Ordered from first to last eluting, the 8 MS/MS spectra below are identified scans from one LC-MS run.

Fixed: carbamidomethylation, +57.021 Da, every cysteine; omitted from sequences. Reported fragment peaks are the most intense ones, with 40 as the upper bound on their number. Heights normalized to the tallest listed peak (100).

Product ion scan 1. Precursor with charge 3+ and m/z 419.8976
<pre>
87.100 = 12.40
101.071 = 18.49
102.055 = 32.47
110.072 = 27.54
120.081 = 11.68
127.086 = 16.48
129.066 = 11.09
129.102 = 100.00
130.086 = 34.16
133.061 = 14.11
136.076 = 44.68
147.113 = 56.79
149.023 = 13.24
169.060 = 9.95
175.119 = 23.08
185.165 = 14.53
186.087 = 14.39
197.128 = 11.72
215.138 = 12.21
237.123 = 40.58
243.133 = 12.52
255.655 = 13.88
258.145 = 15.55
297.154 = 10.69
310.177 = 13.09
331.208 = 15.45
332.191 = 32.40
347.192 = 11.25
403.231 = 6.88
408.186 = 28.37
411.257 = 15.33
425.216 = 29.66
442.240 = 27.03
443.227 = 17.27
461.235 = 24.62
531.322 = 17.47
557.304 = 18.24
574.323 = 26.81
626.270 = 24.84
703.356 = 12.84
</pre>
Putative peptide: KANQIEIEGQK (0.99)
Modifications: none
Molecular formula: C53H92N16O19
Calculated monoisotopic mass: 1256.6725 Da
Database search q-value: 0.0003
From protein: Uncharacterized protein (DPMN_034226, A0A9D4M8K8)
Order not shown by the fragments: K1-Q4, G9-Q10
Marked peaks: 147.113: y1, 332.191: y3, 461.235: y4, 574.323: y5, 703.356: y6, 442.240: b4, 129.102: y1-18, 130.086: y1-17, 258.145: y2-17, 443.227: y4-18, 297.154: b3-17, 425.216: b4-17, 101.071: immonium Q, 102.055: immonium E

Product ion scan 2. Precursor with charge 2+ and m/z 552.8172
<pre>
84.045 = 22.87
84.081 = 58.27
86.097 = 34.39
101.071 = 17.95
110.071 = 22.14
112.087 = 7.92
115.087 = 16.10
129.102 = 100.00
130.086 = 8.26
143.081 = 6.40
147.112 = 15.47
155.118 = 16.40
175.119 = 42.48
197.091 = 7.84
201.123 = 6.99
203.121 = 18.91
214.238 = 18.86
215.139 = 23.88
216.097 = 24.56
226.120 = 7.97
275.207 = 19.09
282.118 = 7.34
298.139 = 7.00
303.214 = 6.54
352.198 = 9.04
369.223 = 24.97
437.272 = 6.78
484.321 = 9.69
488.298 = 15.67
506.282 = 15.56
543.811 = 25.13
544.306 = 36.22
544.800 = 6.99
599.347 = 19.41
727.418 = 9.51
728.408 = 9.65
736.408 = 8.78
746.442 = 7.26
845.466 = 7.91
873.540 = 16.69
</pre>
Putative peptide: EISLRHPPR (0.95)
Modifications: none
Molecular formula: C48H81N17O13
Calculated monoisotopic mass: 1103.6200 Da
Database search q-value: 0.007
From protein: DUF4773 domain-containing protein (DPMN_181113, A0A9D4DBQ6)
Order not shown by the fragments: I2-R5
Marked peaks: 175.119: y1, 369.223: y3, 506.282: y4, 488.298: y8(2+), 599.347: b5, 736.408: b6, 352.198: y3-17, 845.466: y7-17, 215.139: a2, 543.811: precursor-18(2+), 544.306: precursor-17(2+), 84.045: immonium E-18, 86.097: immonium L/I, 110.071: immonium H, 112.087: immonium R-17

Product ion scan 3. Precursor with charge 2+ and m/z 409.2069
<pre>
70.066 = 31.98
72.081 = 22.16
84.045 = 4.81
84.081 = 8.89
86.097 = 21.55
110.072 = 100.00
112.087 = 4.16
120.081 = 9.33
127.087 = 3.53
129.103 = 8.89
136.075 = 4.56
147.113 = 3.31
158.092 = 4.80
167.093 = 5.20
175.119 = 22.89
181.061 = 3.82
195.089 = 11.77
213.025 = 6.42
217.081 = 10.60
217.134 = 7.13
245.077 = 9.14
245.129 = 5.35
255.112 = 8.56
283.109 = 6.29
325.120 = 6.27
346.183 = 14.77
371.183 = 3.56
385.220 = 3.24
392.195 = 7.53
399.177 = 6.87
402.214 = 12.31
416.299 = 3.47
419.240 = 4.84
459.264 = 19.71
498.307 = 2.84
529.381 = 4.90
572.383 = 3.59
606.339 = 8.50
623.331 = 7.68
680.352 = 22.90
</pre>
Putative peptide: HGGFPFR (0.90)
Modifications: none
Molecular formula: C39H52N12O8
Calculated monoisotopic mass: 816.4031 Da
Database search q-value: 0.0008
From protein: Galectin (DPMN_130760, A0A9D4H5P5)
Order not shown by the fragments: G3-F4, P5-F6
Marked peaks: 175.119: y1, 419.240: y3, 623.331: y5, 680.352: y6, 195.089: b2, 399.177: b4, 158.092: y1-17, 402.214: y3-17, 167.093: a2, 371.183: a4, 217.134: internal FP-28, 245.129: internal FP, 392.195: internal FPF, 70.066: immonium P, 110.072: immonium H, 112.087: immonium R-17, 120.081: immonium F

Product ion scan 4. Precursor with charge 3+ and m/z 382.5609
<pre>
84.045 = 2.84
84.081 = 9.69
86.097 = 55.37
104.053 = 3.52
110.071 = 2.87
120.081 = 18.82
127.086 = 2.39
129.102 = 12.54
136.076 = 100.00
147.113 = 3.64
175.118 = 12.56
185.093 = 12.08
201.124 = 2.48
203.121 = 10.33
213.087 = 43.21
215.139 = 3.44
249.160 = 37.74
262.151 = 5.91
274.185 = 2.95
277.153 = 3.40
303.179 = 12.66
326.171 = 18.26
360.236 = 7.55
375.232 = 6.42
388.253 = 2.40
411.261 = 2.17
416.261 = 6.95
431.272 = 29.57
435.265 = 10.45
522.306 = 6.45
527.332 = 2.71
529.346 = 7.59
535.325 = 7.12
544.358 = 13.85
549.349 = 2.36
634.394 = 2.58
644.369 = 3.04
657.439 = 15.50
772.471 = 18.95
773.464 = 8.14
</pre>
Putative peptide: YLPDLIAGRK (0.99)
Modifications: none
Molecular formula: C53H88N14O14
Calculated monoisotopic mass: 1144.6604 Da
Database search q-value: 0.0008
From protein: Uncharacterized protein (DPMN_024711, A0A9D4LRV9)
Order not shown by the fragments: Y1-L2, G8-R9
Marked peaks: 147.113: y1, 360.236: y3, 431.272: y4, 544.358: y5, 657.439: y6, 772.471: y7, 435.265: y8(2+), 277.153: b2, 129.102: y1-18, 527.332: y5-17, 249.160: a2, 185.093: internal PD-28, 213.087: internal PD, 326.171: internal LPD, 84.081: immonium K-17, 86.097: immonium L/I, 136.076: immonium Y

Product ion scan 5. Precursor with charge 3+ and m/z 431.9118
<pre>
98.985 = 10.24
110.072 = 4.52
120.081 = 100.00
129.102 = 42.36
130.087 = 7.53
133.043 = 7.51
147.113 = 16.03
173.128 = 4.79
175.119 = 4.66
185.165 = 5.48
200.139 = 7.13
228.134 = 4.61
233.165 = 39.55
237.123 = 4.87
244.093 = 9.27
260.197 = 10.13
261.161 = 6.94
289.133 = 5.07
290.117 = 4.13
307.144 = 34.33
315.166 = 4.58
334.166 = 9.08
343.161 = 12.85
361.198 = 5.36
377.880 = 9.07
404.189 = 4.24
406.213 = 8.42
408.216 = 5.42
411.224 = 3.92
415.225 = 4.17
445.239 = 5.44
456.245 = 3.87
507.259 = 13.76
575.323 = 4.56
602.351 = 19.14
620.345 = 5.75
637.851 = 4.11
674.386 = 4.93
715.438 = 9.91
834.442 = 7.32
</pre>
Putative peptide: LFAKDVLTVCK (0.99)
Modifications: only the fixed ones
Molecular formula: C59H100N14O16S
Calculated monoisotopic mass: 1292.7162 Da
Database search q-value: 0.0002
From protein: ATP synthase subunit gamma (DPMN_016351, A0A9D4N9K0)
Order not shown by the fragments: L1-F2, A3-K4
Marked peaks: 147.113: y1, 307.144: y2, 406.213: y3, 507.259: y4, 620.345: y5, 834.442: y7, 261.161: b2, 575.323: b5, 674.386: b6, 129.102: y1-18, 130.087: y1-17, 289.133: y2-18, 290.117: y2-17, 233.165: a2, 200.139: internal AK, 315.166: internal AKD, 120.081: immonium F, 133.043: immonium C(cam)

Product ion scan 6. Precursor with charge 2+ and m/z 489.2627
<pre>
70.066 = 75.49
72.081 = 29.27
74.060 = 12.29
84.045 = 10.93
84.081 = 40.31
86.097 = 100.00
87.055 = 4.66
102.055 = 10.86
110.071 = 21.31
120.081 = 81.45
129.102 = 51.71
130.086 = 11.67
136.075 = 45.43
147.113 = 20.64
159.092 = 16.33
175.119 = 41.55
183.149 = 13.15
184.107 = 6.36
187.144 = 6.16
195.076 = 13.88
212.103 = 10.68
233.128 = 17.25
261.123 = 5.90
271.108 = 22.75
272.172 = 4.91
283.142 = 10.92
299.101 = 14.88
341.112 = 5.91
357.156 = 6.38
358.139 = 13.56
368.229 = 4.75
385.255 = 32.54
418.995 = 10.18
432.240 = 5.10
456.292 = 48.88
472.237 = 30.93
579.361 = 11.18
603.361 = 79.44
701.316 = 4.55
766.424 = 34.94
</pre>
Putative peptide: NPYFAPIR (0.99)
Modifications: none
Molecular formula: C47H68N12O11
Calculated monoisotopic mass: 976.5131 Da
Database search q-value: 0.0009
From protein: Adenylosuccinate lyase (DPMN_026088, A0A9D4LRW3)
Order not shown by the fragments: P6-I7
Marked peaks: 175.119: y1, 385.255: y3, 456.292: y4, 603.361: y5, 766.424: y6, 432.240: y7(2+), 212.103: b2, 368.229: y3-17, 195.076: b2-17, 357.156: b3-18, 358.139: b3-17, 87.055: a1, 184.107: a2, 233.128: internal PY-28, 261.123: internal PY, 70.066: immonium P, 86.097: immonium L/I, 120.081: immonium F, 136.075: immonium Y

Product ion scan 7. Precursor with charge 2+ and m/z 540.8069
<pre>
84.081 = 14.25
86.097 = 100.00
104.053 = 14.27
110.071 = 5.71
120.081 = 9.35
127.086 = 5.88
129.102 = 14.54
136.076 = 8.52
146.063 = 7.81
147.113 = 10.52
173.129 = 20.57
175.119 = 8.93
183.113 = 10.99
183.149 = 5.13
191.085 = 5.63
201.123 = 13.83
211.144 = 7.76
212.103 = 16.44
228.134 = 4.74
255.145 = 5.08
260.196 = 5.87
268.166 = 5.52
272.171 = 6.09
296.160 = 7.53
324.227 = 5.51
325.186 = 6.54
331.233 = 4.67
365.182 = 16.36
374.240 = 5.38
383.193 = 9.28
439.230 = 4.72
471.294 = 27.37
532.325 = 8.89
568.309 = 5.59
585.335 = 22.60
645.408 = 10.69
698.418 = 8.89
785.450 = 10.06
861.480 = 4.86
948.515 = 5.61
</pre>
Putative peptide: (pyro)-QALSINPNLK (0.99)
Modifications: cyclisation to pyroglutamate on the N-terminus
Molecular formula: C48H81N13O15
Calculated monoisotopic mass: 1079.5975 Da
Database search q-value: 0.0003
From protein: Glucosylceramidase (DPMN_085471, A0A9D4BLY6)
Order not shown by the fragments: Q1-L3
Marked peaks: 147.113: y1, 260.196: y2, 374.240: y3, 471.294: y4, 585.335: y5, 698.418: y6, 785.450: y7, 296.160: b3, 383.193: b4, 129.102: y1-18, 568.309: y5-17, 365.182: b4-18, 268.166: a3, 173.129: internal LS-28, 183.113: internal LS-18, 201.123: internal LS, 212.103: internal NP, 228.134: internal IN, 325.186: internal INP, 439.230: internal INPN, 84.081: immonium K-17, 86.097: immonium L/I

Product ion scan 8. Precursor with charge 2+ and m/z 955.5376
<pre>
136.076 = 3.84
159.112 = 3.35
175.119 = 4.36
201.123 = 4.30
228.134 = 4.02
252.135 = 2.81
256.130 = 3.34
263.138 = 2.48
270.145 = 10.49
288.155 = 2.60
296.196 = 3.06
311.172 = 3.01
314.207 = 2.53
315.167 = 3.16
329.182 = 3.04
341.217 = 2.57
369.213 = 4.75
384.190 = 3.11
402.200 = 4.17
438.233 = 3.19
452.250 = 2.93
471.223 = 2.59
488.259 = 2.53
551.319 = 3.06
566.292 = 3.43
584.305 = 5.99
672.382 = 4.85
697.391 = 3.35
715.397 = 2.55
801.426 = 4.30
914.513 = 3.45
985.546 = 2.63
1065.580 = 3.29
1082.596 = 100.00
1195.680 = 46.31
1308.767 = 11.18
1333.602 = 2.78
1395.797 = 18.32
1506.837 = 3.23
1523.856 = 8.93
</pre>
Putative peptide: ISSVQSILPALELANQAR (0.99)
Modifications: none
Molecular formula: C83H144N24O27
Calculated monoisotopic mass: 1909.0633 Da
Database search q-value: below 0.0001
From protein: Heat shock protein 60 (DPMN_062056, A0A9D4HIY9)
Order not shown by the fragments: I1-S2, L13-A14, N15-A17
Marked peaks: 175.119: y1, 488.259: y4, 672.382: y6, 801.426: y7, 914.513: y8, 985.546: y9, 1082.596: y10, 1195.680: y11, 1308.767: y12, 1395.797: y13, 1523.856: y14, 201.123: b2, 288.155: b3, 715.397: b7, 1065.580: y10-17, 1506.837: y14-17, 270.145: b3-18, 369.213: b4-18, 584.305: b6-18, 697.391: b7-18, 228.134: internal VQ, 296.196: internal SIL-18, 311.172: internal QSI-18, 314.207: internal SIL, 315.167: internal SVQ, 329.182: internal QSI, 402.200: internal SSVQ

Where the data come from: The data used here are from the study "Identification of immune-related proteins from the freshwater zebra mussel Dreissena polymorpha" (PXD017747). Biological source: Dreissena polymorpha. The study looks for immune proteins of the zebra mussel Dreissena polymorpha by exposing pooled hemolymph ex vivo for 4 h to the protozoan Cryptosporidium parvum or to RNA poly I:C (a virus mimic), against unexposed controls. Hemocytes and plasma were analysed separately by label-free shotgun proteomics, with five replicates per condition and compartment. Cleavage enzyme: trypsin. Instrument for these spectra: Q Exactive HF.